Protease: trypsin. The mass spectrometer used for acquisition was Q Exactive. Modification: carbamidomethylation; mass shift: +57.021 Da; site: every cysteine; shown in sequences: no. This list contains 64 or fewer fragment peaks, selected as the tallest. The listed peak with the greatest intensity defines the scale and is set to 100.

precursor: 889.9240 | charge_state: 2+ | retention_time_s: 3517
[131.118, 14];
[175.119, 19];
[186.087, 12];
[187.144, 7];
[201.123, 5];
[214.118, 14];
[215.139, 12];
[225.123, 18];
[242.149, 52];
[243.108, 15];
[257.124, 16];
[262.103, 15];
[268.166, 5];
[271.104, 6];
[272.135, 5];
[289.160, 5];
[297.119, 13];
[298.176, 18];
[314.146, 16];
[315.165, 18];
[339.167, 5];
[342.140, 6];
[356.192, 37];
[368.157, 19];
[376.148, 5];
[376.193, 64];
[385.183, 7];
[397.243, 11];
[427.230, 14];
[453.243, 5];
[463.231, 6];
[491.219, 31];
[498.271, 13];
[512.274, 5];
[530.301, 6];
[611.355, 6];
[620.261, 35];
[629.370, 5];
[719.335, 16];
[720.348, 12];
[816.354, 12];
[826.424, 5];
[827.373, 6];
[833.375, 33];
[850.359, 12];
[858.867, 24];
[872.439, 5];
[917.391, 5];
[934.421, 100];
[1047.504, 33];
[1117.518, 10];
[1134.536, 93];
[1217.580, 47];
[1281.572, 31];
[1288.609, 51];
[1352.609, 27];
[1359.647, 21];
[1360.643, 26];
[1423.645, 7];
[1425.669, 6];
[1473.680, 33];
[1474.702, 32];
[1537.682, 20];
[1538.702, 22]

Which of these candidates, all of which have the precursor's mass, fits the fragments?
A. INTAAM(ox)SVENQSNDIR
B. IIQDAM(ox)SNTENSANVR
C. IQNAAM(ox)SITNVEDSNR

Select C (IQNAAM(ox)SITNVEDSNR).

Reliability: 99%
Peak assignments: y8 at 934.42 | y10 at 1134.54 | y3 at 376.19 | b2 at 242.15 | b12 at 1288.61 | y11-64 at 1217.58 | b3 at 356.19 | y5 at 620.26 | y9 at 1047.50 | y7 at 833.38 | y14-64 at 1473.68 | y4 at 491.22 | y11 at 1281.57 | y12 at 1352.61 | y13-64 isotope at 1360.64 | y13-64 at 1359.65 | y14 at 1537.68 | y1 at 175.12 | internal TNV at 315.17 | b2-17 at 225.12 | internal QNA at 314.15 | internal NAA at 257.12 | y6 at 719.34 | internal QN at 243.11 | internal NV at 214.12 | b4 at 427.23 | b5 at 498.27 | y7-17 at 816.35 | internal NA at 186.09 | internal IT at 215.14 | y10-17 at 1117.52 | internal IT-28 at 187.14 | internal QNAA at 385.18 | y13 at 1423.65 | internal SI at 201.12 | y2-17 at 272.14 | b3-17 at 339.17 | y2 at 289.16 | y8-17 at 917.39